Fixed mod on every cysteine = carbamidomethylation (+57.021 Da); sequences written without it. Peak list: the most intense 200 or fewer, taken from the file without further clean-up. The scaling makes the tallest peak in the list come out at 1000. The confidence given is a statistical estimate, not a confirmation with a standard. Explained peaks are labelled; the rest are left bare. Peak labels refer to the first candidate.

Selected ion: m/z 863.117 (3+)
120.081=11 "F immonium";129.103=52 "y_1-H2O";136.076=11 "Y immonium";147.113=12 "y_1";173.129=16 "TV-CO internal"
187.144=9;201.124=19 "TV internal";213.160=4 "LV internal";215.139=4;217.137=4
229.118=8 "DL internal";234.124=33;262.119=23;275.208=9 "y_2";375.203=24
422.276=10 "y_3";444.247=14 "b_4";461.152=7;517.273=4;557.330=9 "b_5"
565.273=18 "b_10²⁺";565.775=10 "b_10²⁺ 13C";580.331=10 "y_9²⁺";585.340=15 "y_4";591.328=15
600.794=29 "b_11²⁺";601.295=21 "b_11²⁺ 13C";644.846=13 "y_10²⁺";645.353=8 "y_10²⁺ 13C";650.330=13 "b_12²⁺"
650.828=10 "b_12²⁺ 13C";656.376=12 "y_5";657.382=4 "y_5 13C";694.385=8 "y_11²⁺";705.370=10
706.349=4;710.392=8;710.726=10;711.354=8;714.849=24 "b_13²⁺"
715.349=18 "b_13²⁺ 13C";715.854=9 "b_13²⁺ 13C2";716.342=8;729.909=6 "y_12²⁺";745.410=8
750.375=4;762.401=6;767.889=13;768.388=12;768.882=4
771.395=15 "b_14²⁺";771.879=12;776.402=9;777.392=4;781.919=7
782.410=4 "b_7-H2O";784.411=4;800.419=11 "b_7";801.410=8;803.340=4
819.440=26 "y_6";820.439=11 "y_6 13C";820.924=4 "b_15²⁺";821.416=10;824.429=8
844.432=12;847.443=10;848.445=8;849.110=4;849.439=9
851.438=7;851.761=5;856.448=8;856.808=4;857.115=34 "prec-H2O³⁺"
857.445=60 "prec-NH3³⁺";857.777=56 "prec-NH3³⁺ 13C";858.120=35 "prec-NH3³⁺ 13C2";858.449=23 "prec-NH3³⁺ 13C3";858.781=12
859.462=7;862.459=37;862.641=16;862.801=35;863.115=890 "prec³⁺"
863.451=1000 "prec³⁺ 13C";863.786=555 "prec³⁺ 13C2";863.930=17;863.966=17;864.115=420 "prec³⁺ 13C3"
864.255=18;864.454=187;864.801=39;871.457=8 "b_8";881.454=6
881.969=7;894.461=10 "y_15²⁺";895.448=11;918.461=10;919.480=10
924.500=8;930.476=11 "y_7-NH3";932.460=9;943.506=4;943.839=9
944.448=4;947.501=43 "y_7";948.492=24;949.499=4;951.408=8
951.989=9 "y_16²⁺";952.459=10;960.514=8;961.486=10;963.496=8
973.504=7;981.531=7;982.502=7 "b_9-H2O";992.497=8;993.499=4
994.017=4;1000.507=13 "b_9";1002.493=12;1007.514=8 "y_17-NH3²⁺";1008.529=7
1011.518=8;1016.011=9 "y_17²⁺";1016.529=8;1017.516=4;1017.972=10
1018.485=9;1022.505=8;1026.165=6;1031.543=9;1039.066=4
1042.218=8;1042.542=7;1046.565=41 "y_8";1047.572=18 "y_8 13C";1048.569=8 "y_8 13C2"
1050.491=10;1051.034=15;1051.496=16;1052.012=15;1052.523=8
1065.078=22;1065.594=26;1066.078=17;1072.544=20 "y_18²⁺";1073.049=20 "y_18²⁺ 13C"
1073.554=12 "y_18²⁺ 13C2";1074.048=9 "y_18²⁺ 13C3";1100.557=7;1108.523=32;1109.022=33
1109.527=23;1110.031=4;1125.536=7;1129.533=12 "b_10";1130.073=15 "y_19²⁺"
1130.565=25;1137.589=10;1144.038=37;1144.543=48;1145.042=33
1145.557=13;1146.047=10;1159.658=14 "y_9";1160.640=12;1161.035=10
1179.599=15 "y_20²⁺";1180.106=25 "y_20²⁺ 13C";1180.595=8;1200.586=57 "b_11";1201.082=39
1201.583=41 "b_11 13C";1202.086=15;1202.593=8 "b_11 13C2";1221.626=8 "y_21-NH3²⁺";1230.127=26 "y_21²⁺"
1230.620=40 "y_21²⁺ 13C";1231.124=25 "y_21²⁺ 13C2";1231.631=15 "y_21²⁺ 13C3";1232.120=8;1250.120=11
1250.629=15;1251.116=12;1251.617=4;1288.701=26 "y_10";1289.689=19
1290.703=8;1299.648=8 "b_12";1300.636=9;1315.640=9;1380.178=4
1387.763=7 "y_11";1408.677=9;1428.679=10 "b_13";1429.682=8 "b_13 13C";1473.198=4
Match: KTVDLQDAEEAVELVQYAYFKK (confident)
Modified residues: none
Monoisotopic mass: 2586.3217 Da
Matched intensity: 72%
Bond coverage: 21 of 21
Species: Homo sapiens

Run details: Organism of origin: Homo sapiens. Fragmentation by HCD.